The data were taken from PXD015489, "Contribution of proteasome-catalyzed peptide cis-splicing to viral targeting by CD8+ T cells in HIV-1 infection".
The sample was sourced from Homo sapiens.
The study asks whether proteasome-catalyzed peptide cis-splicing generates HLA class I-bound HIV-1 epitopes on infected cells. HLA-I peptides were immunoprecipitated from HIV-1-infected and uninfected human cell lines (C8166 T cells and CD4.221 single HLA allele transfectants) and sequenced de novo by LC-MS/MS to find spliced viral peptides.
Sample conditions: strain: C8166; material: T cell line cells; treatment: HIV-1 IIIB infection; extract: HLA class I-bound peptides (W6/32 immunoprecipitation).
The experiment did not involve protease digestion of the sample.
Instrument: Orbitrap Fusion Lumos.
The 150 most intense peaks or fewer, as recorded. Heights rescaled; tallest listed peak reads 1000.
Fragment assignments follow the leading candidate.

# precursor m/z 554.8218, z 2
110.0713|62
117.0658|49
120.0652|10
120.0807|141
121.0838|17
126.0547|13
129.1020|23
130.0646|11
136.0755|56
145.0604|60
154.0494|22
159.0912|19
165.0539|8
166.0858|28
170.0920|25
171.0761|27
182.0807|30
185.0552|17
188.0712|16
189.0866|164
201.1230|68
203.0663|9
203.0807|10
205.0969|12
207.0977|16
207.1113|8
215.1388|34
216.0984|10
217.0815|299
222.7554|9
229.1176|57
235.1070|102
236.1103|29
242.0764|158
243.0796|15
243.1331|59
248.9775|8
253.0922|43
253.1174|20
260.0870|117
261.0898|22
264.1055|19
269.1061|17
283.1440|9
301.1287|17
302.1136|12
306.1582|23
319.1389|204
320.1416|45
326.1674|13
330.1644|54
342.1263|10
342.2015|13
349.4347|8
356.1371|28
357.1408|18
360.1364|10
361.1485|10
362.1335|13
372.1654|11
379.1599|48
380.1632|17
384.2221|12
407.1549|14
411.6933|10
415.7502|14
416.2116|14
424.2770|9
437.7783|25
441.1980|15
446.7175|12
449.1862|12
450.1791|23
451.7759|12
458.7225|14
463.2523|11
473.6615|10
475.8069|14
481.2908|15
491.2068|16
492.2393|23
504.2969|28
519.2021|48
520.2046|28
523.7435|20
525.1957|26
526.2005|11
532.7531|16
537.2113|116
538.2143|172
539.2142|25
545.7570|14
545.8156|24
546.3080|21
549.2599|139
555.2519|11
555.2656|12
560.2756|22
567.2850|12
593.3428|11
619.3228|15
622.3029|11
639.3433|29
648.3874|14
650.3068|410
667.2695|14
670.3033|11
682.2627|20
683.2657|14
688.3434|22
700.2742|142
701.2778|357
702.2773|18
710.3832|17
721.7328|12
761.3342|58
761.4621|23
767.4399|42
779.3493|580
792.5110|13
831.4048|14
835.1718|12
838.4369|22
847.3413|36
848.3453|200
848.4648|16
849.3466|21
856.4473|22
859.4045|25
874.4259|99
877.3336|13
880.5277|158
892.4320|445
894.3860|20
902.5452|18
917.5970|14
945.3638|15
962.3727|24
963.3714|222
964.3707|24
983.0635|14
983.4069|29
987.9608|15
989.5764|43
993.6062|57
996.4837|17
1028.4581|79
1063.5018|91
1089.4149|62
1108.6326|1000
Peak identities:
  120.0652 y1+ +T
  207.0977 y2+ +S
  639.3433 y5+ +RLY
  767.4399 y6+ +K
  384.2221 y6++
  880.5277 y7+ +L
  993.6062 y8+ +L
  229.1176 b2+ +DL
  342.2015 b3+ +L
  902.5452 b7+
  451.7759 b7++
  989.5764 b8+ +S
  189.0866 y2-H2O+
  201.1230 a2+
  545.8156 precursor-H2O++
  546.3080 precursor-NH3++
  1108.6326 precursor+
  136.0755 Y immonium
Candidates, best first:
* DLLKRLYST - 0.90
Chemical formula: C50H85N13O15
Calculated mass: 1107.6288 Da
Mass error: +0.2 ppm
Share of listed intensity explained: 22%
Cleavages seen: 6 of 8
Organism: Homo sapiens
Measured neutral mass: 1107.629 Da
Residues the ladder does not order: R5-Y7
Further peaks fit a co-eluting peptide: GSDFYSMHY, 2+, precursor 553.72. Ions: b2+ 145.0604, y1+ 182.0807, b3+ 260.0870, y2+ 319.1389, b4+ 407.1549, y3+ 450.1791, y4+ 537.2113, y5+ 700.2742, y6+ 847.3413, y7+ 962.3727